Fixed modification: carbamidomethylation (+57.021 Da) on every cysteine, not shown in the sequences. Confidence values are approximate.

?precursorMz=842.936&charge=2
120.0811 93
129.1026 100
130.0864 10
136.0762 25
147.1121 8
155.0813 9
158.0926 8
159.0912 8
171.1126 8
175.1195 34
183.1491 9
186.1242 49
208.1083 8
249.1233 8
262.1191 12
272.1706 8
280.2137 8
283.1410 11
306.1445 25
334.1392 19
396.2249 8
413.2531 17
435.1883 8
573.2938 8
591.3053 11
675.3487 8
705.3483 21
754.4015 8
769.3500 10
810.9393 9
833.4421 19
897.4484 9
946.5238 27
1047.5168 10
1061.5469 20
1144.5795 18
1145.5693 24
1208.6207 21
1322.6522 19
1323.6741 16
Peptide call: IGKNFDLKNFWM[Oxidation]R 99%
Modified residues: oxidation on M12
Theoretical neutral mass: 1683.8555 Da
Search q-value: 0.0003
Protein match: Alginate export domain-containing protein (NITMOv2_4425, A0A0K2GIM6)
Location: 68-80
Neutral mass: 1683.857 Da
Labelled peaks: 175.1195 y1, 769.3500 y5, 897.4484 y6, 171.1126 b2, 413.2531 b4, 675.3487 b6, 158.0926 y1-NH3, 591.3053 y4-CH4SO, 705.3483 y5-CH4SO, 833.4421 y6-CH4SO, 946.5238 y7-CH4SO, 1208.6207 y9-CH4SO, 396.2249 b4-NH3, 810.9393 precursor-CH4SO 2+, 120.0811 Imm-F, 159.0912 Imm-W

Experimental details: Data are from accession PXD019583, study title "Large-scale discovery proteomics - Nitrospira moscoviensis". Sample origin: Nitrospira moscoviensis. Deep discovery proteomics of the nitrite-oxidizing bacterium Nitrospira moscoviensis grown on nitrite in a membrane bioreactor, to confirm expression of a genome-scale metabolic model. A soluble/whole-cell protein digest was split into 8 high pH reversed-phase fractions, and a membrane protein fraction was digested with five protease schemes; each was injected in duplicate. Sample conditions: strain: M-1; genome: NZ_CP011801.1; material: cells; medium: NOB mineral salts medium with nitrite; setting: membrane bioreactor, steady state; extract: membrane protein fraction (DDM solubilised). The proteins underwent trypsin digestion. The instrument used was Q Exactive.